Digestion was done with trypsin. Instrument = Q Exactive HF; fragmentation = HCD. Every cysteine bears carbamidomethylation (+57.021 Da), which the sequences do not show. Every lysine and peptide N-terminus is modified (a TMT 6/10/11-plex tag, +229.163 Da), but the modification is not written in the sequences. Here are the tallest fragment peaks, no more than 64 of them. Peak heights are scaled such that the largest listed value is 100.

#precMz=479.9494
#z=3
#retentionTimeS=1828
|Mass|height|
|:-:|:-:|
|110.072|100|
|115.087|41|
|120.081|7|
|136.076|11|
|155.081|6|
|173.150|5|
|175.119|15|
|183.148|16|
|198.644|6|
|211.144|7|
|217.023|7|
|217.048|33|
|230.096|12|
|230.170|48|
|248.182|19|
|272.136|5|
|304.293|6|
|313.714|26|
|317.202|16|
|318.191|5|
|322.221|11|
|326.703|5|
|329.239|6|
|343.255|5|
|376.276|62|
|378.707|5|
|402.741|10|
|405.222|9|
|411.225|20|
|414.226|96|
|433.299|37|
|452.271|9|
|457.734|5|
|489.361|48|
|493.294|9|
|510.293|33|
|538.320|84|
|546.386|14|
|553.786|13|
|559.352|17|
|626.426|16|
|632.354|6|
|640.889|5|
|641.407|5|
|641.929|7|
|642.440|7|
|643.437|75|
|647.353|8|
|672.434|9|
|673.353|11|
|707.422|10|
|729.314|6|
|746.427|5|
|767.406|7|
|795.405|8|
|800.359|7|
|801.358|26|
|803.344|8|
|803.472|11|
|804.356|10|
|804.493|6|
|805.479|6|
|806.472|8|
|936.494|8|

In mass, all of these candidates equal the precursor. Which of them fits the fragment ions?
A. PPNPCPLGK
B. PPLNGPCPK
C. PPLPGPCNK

Option: A; peptide: PPNPCPLGK.

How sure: 99%
Fragment ions: y1 at 376.276; y2 at 433.299; y3 at 546.386; y4 at 643.437; y4^2+ at 322.221; y5 at 803.472; b3 at 538.320; b5 at 795.405; a5 at 767.406; intact tag at 230.170